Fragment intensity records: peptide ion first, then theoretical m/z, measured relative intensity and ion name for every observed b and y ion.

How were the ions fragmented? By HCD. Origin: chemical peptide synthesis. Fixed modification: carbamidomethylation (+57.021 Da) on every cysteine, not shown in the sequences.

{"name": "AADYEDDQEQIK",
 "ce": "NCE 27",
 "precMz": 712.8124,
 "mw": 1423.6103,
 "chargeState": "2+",
 "mzs": [143.081, 147.113, 258.108, 260.197, 388.255, 421.172, 517.298, 550.214, 584.262, 641.775, 645.357, 665.241, 677.294, 760.384, 875.411, 908.327, 1004.453, 1037.369, 1165.428, 1167.516, 1278.512, 1282.543, 1353.580],
 "intensities": [30, 21, 74, 14, 8, 9, 14, 12, 14, 3, 15, 4, 4, 25, 93, 4, 100, 5, 3, 43, 3, 45, 3],
 "assignment": ["b2", "y1", "b3", "y2", "y3", "b4", "y4", "b5", "y9++", "y10++", "y5", "b6", "y11++", "y6", "y7", "b8", "y8", "b9", "b10", "y9", "b11", "y10", "y11"]}

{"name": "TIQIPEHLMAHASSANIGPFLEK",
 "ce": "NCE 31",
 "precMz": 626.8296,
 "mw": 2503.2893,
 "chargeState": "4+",
 "mzs": [147.113, 215.139, 276.155, 317.184, 343.198, 389.239, 456.282, 477.247, 536.308, 633.361, 683.679, 690.382, 715.366, 758.882, 786.896, 794.401, 803.466, 843.438, 851.422, 911.967, 917.509, 988.546, 1025.015, 1075.578, 1162.610, 1233.647],
 "intensities": [45, 47, 12, 11, 33, 23, 9, 7, 16, 47, 25, 100, 12, 9, 8, 10, 31, 7, 44, 7, 19, 14, 79, 10, 18, 14],
 "assignment": ["y1", "b2", "y2", "y5++", "b3", "y3", "b4", "b13+++", "y4", "y5", "y19+++", "y6", "b13++", "b14++", "y15++", "b15++", "y7", "y16++", "b16++", "y17++", "y8", "y9", "y19++", "y10", "y11", "y12"]}

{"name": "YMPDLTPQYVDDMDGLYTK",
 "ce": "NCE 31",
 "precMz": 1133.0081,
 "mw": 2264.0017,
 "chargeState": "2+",
 "mzs": [147.113, 248.160, 295.111, 411.224, 507.191, 581.329, 620.275, 696.356, 721.323, 772.851, 823.374, 827.397, 942.424, 985.956, 1057.451, 1156.519, 1319.582, 1544.694, 1645.741, 1758.825, 1873.852, 1970.905],
 "intensities": [5, 14, 12, 16, 2, 27, 5, 7, 8, 16, 5, 15, 14, 10, 20, 18, 19, 100, 13, 3, 2, 4],
 "assignment": ["y1", "y2", "b2", "y3", "b4", "y5", "b5", "y6", "b6", "y13++", "y14++", "y7", "y8", "y17++", "y9", "y10", "y11", "y13", "y14", "y15", "y16", "y17"]}

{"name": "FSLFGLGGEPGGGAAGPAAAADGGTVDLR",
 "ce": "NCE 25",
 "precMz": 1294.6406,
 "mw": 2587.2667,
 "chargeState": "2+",
 "mzs": [175.119, 235.108, 288.203, 348.192, 403.230, 495.260, 502.298, 552.282, 603.346, 660.367, 665.366, 717.389, 722.387, 779.409, 832.416, 840.919, 903.453, 905.440, 908.451, 933.951, 962.461, 974.490, 1005.504, 1019.003, 1045.527, 1047.514, 1062.526, 1116.564, 1119.547, 1121.048, 1176.568, 1177.590, 1213.617, 1221.106, 1247.605, 1270.639, 1318.643, 1341.676, 1375.664, 1412.713, 1469.734, 1526.756, 1543.754, 1583.777, 1614.791, 1680.830, 1685.828, 1756.865, 1809.873, 1866.894, 1871.892, 1923.916, 1928.914],
 "intensities": [22, 2, 55, 11, 36, 7, 11, 10, 9, 10, 24, 65, 11, 11, 31, 51, 38, 4, 100, 4, 15, 37, 3, 10, 20, 25, 5, 3, 7, 14, 6, 9, 30, 1, 14, 53, 21, 26, 11, 7, 10, 8, 4, 5, 6, 98, 4, 3, 3, 5, 2, 12, 1],
 "assignment": ["y1", "b2", "y2", "b3", "y3", "b4", "y4", "b5", "y5", "y6", "b6", "y7", "b7", "b8", "y8", "y20++", "y9", "y21++", "b9", "y22++", "y23++", "y10", "b10", "y24++", "y11", "y25++", "b11", "y12", "b12", "y26++", "b13", "y27++", "y13", "y28++", "b14", "y14", "b15", "y15", "b16", "y16", "y17", "y18", "b18", "y19", "b19", "y20", "b20", "b21", "y21", "y22", "b22", "y23", "b23"]}

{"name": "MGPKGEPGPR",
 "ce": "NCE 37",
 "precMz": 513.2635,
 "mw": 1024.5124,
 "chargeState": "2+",
 "mzs": [175.119, 189.069, 370.706, 419.233, 426.246, 447.743, 471.238, 600.281, 612.310, 740.405, 837.458, 894.479],
 "intensities": [7, 6, 11, 32, 82, 55, 4, 6, 100, 30, 19, 20],
 "assignment": ["y1", "b2", "y7++", "y8++", "y4", "y9++", "b5", "b6", "y6", "y7", "y8", "y9"]}

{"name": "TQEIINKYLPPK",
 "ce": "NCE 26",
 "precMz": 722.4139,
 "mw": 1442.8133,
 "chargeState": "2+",
 "mzs": [147.113, 230.114, 244.166, 341.218, 359.156, 454.302, 472.240, 543.340, 585.324, 600.835, 607.861, 617.366, 671.890, 699.367, 745.461, 827.462, 859.504, 972.588, 990.525, 1085.672, 1103.609, 1200.662, 1214.714],
 "intensities": [3, 28, 15, 100, 25, 4, 14, 1, 5, 3, 11, 3, 5, 1, 7, 1, 15, 23, 10, 12, 47, 4, 26],
 "assignment": ["y1", "b2", "y2", "y3", "b3", "y4", "b4", "y9++", "b5", "b10++", "y10++", "y5", "y11++", "b6", "y6", "b7", "y7", "y8", "b8", "y9", "b9", "b10", "y10"]}

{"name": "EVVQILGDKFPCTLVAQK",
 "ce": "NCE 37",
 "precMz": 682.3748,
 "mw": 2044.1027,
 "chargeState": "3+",
 "mzs": [138.089, 147.113, 229.118, 275.171, 328.187, 346.208, 445.277, 456.245, 458.750, 558.361, 569.329, 596.331, 659.409, 682.413, 738.898, 795.440, 819.439, 916.492, 1063.560, 1363.704],
 "intensities": [3, 37, 70, 19, 10, 51, 25, 17, 10, 9, 6, 5, 11, 13, 14, 15, 14, 100, 22, 10],
 "assignment": ["y2++", "y1", "b2", "y2", "b3", "y3", "y4", "b4", "y8++", "y5", "b5", "y10++", "y6", "b6", "y13++", "y14++", "y7", "y8", "y9", "y12"]}

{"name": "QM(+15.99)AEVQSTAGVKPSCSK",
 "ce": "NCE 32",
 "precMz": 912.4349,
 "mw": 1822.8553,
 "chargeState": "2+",
 "mzs": [234.145, 276.101, 347.138, 394.175, 476.181, 481.208, 575.249, 578.260, 674.848, 703.308, 706.355, 774.888, 862.445, 933.482, 1034.530, 1121.562, 1249.620, 1348.689, 1477.732, 1548.769],
 "intensities": [7, 18, 6, 8, 14, 8, 7, 100, 7, 5, 40, 5, 30, 19, 17, 42, 27, 21, 9, 13],
 "assignment": ["y2", "b2", "b3", "y3", "b4", "y4", "b5", "y5", "y13++", "b6", "y6", "y15++", "y8", "y9", "y10", "y11", "y12", "y13", "y14", "y15"]}